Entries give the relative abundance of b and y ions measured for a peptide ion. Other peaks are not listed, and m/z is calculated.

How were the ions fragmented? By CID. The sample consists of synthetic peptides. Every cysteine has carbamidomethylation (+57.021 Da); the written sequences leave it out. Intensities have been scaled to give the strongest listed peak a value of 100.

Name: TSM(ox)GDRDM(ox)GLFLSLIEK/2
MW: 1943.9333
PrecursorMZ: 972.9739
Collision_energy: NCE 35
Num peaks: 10
589.3555 33 y5+
719.3922 100 y12++
779.2988 100 b7+
849.5081 67 y7+
899.9211 33 b16++
1096.4398 67 b10+
1166.6489 67 y10+
1243.5082 33 b11+
1356.5923 67 b12+
1669.7924 67 b15+

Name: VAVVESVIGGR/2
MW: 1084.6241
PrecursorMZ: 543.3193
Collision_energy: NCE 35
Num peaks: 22
171.1128 16 b2+
175.1190 3 y1+
232.1404 16 y2+
270.1812 38 b3+
289.1619 69 y3+
369.2496 27 b4+
402.2459 85 y4+
408.7323 2 y8++
458.2665 38 y9++
493.7851 2 y10++
498.2922 31 b5+
501.3144 23 y5+
585.3243 11 b6+
588.3464 66 y6+
684.3926 28 b7+
717.3890 100 y7+
797.4767 36 b8+
816.4574 82 y8+
854.4982 13 b9+
911.5197 3 b10+
915.5258 44 y9+
986.5629 4 y10+

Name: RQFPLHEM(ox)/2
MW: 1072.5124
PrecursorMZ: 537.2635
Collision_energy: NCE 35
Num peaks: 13
166.0532 2 y1+
285.1670 4 b2+
295.0958 11 y2+
390.2192 53 b6++
432.1548 47 y3+
454.7405 100 b7++
459.2129 2 y7++
529.2881 39 b4+
642.2916 64 y5+
779.4311 53 b6+
789.3600 4 y6+
908.4737 8 b7+
917.4186 1 y7+

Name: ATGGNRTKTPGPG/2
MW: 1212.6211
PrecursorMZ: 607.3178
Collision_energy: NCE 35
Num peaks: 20
173.0921 13 y2+
230.1135 12 y3+
327.1663 84 y4+
393.7145 2 b8++
428.2140 27 y5+
444.2383 3 b9++
464.2540 1 y9++
492.7647 12 y10++
521.2755 35 y11++
556.3090 5 y6+
557.2791 8 b6+
569.8018 8 b12++
571.7993 22 y12++
657.3566 5 y7+
658.3267 7 b7+
786.4217 64 b8+
813.4577 3 y8+
887.4694 100 b9+
984.5221 1 y10+
1041.5436 23 y11+

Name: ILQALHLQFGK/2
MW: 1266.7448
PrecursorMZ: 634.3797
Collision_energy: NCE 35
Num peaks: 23
204.1343 5 y2+
227.1754 11 b2+
296.6763 2 y5++
351.2027 28 y3+
355.2340 19 b3+
365.2057 2 y6++
426.2711 22 b4+
457.2664 4 y8++
479.2613 22 y4+
521.2957 40 y9++
539.3552 14 b5+
577.8376 58 y10++
592.3453 41 y5+
676.4141 28 b6+
729.4042 100 y6+
789.4981 24 b7+
842.4883 48 y7+
913.5254 76 y8+
917.5567 35 b8+
1041.5840 42 y9+
1064.6251 20 b9+
1121.6466 11 b10+
1154.6681 1 y10+

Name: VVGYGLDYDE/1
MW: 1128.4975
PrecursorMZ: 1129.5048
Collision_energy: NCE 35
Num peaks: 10
541.1777 5 y4+
589.3344 12 b6+
654.2617 7 y5+
704.3614 23 b7+
711.2832 22 y6+
867.4247 38 b8+
874.3465 19 y7+
931.3680 100 y8+
982.4517 63 b9+
1030.4364 2 y9+

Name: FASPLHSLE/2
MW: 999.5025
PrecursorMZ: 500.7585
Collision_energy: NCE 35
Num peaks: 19
148.0604 8 y1+
219.1128 42 b2+
243.1214 1 y4++
261.1445 9 y2+
299.6634 1 y5++
306.1448 26 b3+
327.1739 2 b6++
348.1765 7 y3+
391.7058 28 y7++
403.1976 1 b4+
427.2320 15 b8++
485.2354 10 y4+
516.2817 2 b5+
598.3195 2 y5+
653.3406 7 b6+
695.3723 50 y6+
740.3726 3 b7+
782.4043 100 y7+
853.4414 37 y8+

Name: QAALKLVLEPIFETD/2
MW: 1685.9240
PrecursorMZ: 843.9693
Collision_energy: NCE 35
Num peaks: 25
364.1351 2 y3+
384.2242 2 b4+
511.2035 8 y4+
512.3191 3 b5+
588.8712 8 b11++
625.4032 4 b6+
662.4054 5 b12++
708.9029 3 y12++
721.3403 100 y6+
724.4716 21 b7+
726.9267 11 b13++
777.4505 21 b14++
837.5557 1 b8+
850.3829 7 y7+
963.4670 19 y8+
966.5983 79 b9+
1062.5354 5 y9+
1063.6510 3 b10+
1175.6194 4 y10+
1176.7351 24 b11+
1303.7144 3 y11+
1323.8035 10 b12+
1416.7985 2 y12+
1452.8461 4 b13+
1487.8356 2 y13+

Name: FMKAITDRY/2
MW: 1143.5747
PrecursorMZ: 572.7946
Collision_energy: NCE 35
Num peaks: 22
182.0812 7 y1+
239.6278 1 b4++
277.6321 3 y4++
279.1162 28 b2+
296.1698 2 b5++
338.1823 23 y2+
369.6927 9 y6++
407.2112 14 b3+
433.7402 99 y7++
453.2092 7 y3+
478.2483 37 b4+
482.2577 50 b8++
499.2604 20 y8++
554.2569 81 y4+
591.3323 16 b5+
667.3409 66 y5+
692.3800 2 b6+
738.3781 100 y6+
807.4069 12 b7+
866.4730 41 y7+
963.5081 3 b8+
997.5135 1 y8+

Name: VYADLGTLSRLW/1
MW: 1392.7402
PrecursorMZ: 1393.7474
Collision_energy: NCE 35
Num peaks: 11
561.3143 3 y4+
674.3984 2 y5+
775.4461 1 y6+
832.4676 3 y7+
833.4404 1 b8+
945.5516 100 y8+
1060.5786 4 y9+
1076.5735 14 b10+
1131.6157 1 y10+
1189.6576 9 b11+
1294.6790 1 y11+